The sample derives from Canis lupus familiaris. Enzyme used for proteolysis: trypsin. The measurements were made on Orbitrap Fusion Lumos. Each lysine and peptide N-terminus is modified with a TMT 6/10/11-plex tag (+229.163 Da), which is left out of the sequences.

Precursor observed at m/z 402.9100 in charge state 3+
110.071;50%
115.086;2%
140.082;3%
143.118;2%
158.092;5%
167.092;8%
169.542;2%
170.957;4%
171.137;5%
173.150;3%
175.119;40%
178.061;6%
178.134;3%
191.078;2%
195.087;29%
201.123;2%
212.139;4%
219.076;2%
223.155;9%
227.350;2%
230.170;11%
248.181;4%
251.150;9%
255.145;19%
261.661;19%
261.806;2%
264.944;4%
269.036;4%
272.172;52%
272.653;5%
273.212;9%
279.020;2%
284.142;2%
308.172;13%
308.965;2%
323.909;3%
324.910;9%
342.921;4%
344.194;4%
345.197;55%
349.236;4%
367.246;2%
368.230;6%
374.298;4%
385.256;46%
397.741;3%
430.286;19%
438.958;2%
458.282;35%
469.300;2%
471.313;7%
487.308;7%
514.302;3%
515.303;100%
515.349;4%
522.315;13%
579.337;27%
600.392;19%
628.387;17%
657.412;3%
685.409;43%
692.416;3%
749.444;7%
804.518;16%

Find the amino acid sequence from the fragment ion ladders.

The precursor appears at m/z 402.9100 with charge 3+; its neutral mass is 1205.708 Da.

y ladder (C-terminus first), start = water + proton (19.018):
y1 175.119: +156.101 = R
y2 272.172: +97.053 = P
y3 385.256: +113.084 = L/I
y4 522.315: +137.059 = H
y5 579.337: +57.022 = G
y6 692.416: +113.079 = L/I
y7 749.444: +57.028 = G
Gap from the last y ion to MH+: 457.27 = a mass that would fit D + L/I, or E + V, or M + P, after taking off the terminal +229.16

b series, reading in from the N-terminus, initial value a proton (1.007):
b1 345.197: +344.190 = D with the terminal +229.16
b2 458.282: +113.085 = L/I
b3 515.303: +57.021 = G
b4 628.387: +113.084 = L/I
b5 685.409: +57.022 = G

DLGLGHLPR matches; calculated mass 1205.708 Da. Caveat: nothing in these steps tells L from I.

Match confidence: 99%
Peaks accounted for: 515.303 -> b3, 345.197 -> b1, 272.172 -> y2, 110.071 -> Imm-H, 385.256 -> y3, 685.409 -> b5, 175.119 -> y1, 458.282 -> b2, 195.087 -> internal GH, 579.337 -> y5, 261.661 -> y4²⁺, 600.392 -> a4, 255.145 -> y2-NH3, 430.286 -> a2, 628.387 -> b4, 522.315 -> y4, 308.172 -> internal LGH, 230.170 -> intact tag, 223.155 -> internal HL-CO, 251.150 -> internal HL, 167.092 -> internal GH-CO, 487.308 -> a3, 749.444 -> y7, 368.230 -> y3-NH3, 158.092 -> y1-NH3, 657.412 -> a5, 692.416 -> y6, 367.246 -> y3-H2O